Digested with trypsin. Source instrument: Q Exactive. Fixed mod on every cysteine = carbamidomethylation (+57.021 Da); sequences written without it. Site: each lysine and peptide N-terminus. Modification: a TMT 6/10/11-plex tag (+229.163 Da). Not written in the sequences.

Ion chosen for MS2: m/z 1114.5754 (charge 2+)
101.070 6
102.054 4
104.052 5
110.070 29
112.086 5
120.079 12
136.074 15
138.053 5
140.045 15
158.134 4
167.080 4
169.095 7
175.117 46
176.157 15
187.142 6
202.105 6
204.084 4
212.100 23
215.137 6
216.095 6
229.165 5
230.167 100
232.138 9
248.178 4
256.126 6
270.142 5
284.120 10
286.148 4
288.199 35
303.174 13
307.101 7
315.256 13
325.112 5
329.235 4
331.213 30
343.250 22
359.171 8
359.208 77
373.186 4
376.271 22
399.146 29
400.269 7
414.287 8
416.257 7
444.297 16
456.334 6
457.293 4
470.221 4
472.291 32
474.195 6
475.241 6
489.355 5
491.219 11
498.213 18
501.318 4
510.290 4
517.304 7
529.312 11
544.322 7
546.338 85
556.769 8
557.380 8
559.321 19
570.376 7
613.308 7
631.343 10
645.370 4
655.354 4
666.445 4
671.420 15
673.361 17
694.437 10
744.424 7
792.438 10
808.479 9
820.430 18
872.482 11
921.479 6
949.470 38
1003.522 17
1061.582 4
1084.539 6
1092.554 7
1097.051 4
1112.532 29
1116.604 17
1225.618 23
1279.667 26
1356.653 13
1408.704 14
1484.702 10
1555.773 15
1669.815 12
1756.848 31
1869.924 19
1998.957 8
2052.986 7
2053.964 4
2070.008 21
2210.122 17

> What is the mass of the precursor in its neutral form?
A neutral mass of 2227.136 Da follows from (m/z − 1.00728) × 2.

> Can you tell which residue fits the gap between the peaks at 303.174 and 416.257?
The separation is 113.083, consistent with leucine or isoleucine (L/I) at residue mass 113.084.

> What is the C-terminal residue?
Arginine (R)

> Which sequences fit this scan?
EISNFEYLMQLNTIAGR (confidence 99%)

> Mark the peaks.
101.070 is Imm-Q, 102.054 is Imm-E, 104.052 is Imm-M, 112.086 is Imm-R-NH3, 120.079 is Imm-F, 136.074 is Imm-Y, 175.117 is y1, 187.142 is internal-TI-CO, 215.137 is internal-TI, 216.095 is internal-NT, 230.167 is intact tag, 232.138 is y2, 286.148 is y3-NH3, 303.174 is y3, 331.213 is a1, 359.208 is b1, 373.186 is internal-LMQ, 416.257 is y4, 444.297 is a2, 472.291 is b2, 517.304 is y5, 559.321 is b3, 631.343 is y6, 645.370 is a4, 655.354 is b4-H2O, 673.361 is b4, 744.424 is y7, 792.438 is a5, 820.430 is b5, 872.482 is y8, 921.479 is a6, 949.470 is b6, 1003.522 is y9, 1084.539 is a7, 1112.532 is b7, 1116.604 is y10, 1225.618 is b8, 1279.667 is y11, 1356.653 is b9, 1408.704 is y12, 1484.702 is b10, 1555.773 is y13, 1669.815 is y14, 1756.848 is y15, 1869.924 is y16

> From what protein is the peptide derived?
Uncharacterized protein (NEMVEDRAFT_v1g127814, A7SQQ4), residues 344 to 360.

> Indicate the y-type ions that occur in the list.
y1, y2, y3, y4, y5, y6, y7, y8, y9, y10, y11, y12, y13, y14, y15 and y16.